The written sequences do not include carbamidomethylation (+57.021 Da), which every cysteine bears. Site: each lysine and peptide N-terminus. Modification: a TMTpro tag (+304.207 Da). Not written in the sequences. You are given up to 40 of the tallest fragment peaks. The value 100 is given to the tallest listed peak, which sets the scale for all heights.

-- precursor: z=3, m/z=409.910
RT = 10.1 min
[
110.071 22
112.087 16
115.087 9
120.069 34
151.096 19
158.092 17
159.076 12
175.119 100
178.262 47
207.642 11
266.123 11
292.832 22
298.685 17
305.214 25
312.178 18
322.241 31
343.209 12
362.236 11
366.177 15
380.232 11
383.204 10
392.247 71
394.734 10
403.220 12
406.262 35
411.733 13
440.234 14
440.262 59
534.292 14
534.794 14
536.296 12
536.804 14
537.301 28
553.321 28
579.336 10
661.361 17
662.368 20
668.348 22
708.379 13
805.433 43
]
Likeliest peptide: TPERPPAR
Probability correct: 99%
Modifications: only the fixed ones
Theoretical neutral mass: 1226.7056 Da
Share of listed intensity explained: 43%
Source protein: Tripartite motif-containing protein 72 (Trim72, Q1XH17)
Residues the ladder does not order: P2-E3, P6-A7
Fragment annotation:
[
110.071 22 "?"
112.087 16 "immonium R-NH3"
115.087 9 "?"
120.069 34 "?"
151.096 19 "?"
158.092 17 "y1-NH3"
159.076 12 "?"
175.119 100 "y1"
178.262 47 "?"
207.642 11 "?"
266.123 11 "?"
292.832 22 "?"
298.685 17 "y5^2"
305.214 25 "tag ion"
312.178 18 "?"
322.241 31 "?"
343.209 12 "y3"
362.236 11 "?"
366.177 15 "?"
380.232 11 "?"
383.204 10 "internal-PER"
392.247 71 "?"
394.734 10 "b4^2"
403.220 12 "y7-NH3^2"
406.262 35 "b1"
411.733 13 "y7^2"
440.234 14 "?"
440.262 59 "y4"
534.292 14 "?"
534.794 14 "?"
536.296 12 "?"
536.804 14 "?"
537.301 28 "?"
553.321 28 "?"
579.336 10 "y5-NH3"
661.361 17 "?"
662.368 20 "?"
668.348 22 "?"
708.379 13 "y6-NH3"
805.433 43 "y7-NH3"
]

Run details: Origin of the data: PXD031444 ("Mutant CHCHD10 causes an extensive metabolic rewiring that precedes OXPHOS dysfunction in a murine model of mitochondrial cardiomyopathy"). Organism(s): Mus musculus. Sample conditions: material: heart. Digest: trypsin. Mass spectrometer: Orbitrap Fusion Lumos. Fragmentation method: HCD.